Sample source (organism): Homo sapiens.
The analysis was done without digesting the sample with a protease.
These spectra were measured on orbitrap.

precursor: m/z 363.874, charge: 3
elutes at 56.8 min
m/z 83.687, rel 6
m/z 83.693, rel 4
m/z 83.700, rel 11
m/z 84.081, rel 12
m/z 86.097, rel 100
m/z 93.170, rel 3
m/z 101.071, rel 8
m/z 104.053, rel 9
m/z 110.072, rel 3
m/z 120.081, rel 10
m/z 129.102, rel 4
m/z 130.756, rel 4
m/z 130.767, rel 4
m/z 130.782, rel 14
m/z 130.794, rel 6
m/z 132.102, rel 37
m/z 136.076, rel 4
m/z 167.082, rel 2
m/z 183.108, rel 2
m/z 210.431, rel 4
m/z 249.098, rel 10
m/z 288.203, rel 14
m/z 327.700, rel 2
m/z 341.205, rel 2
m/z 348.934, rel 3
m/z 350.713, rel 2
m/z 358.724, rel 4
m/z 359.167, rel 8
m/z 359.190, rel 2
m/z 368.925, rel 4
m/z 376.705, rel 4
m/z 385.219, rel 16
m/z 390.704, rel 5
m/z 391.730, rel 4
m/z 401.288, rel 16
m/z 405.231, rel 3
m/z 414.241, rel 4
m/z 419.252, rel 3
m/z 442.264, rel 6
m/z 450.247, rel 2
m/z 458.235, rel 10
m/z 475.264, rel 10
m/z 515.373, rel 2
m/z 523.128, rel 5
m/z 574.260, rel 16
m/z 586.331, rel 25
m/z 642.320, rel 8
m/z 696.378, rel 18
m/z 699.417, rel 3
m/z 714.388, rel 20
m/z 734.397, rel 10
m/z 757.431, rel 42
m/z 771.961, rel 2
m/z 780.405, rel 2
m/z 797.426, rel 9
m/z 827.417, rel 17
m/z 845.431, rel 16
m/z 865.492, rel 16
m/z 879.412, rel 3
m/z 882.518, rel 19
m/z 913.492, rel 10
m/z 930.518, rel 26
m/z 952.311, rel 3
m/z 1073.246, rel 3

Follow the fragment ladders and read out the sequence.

The neutral mass calculated from the precursor m/z 363.874 and charge 3+ is 1088.600 Da.

For the b series, read from the N-terminus and start from a proton (1.007):
b? 359.167: +358.160 = a gap of unknown composition
b? 458.235: +99.068 = V
b? 586.331: +128.096 = K
b? 714.388: +128.057 = Q
b? 845.431: +131.043 = M
Final b -> MH+ less water: 226.17 = tentatively L/I + L/I

Partial sequence: (358.160 Da)VKQM(226.17 Da).

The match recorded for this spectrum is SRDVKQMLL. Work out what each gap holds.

358.160 Da is SRD, whose residues add up to 358.160.
226.17 Da is LL, whose residues add up to 226.168.
The peptide's calculated mass is 1088.601 Da.

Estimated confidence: 99%
Assignments: 86.10 [L/I immonium], 132.10 [y1], 586.33 [b5], 714.39 [b6], 696.38 [b6-H2O], 827.42 [b7-H2O], 845.43 [b7], 84.08 [K-NH3 immonium], 458.24 [b4], 104.05 [M immonium], 101.07 [Q immonium], 359.17 [b3]